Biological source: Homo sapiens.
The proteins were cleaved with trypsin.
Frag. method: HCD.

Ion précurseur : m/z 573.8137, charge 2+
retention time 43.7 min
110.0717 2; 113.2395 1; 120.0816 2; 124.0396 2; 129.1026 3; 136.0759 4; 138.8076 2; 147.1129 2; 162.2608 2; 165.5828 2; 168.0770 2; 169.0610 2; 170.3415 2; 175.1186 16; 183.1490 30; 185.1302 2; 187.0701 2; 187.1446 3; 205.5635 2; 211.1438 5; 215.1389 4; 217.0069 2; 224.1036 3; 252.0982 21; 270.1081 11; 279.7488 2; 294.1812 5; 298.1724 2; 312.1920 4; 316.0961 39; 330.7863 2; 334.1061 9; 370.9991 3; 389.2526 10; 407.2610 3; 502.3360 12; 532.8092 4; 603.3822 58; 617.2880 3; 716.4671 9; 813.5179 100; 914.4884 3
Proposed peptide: EGM(ox)PITLTIR
Chance of being right: 99%
Cleavages seen: 7 of 9
Protein match: 1-phosphatidylinositol 4,5-bisphosphate phosphodiesterase zeta-1 (PLCZ1, Q86YW0)
Precursor neutral mass: 1145.613 Da
Assignments: 813.52 y7 | 603.38 y5 | 316.10 b3-H2O | 183.15 int. PI-CO | 175.12 y1 | 502.34 y4 | 270.11 b3-CH4SO | 389.25 y3 | 334.11 b3 | 716.47 y6 | 294.18 int. PIT-H2O | 211.14 int. PI | 312.19 int. PIT | 215.14 int. IT | 187.14 int. IT-CO | 407.26 y7++ | 187.07 b2 | 169.06 b2-H2O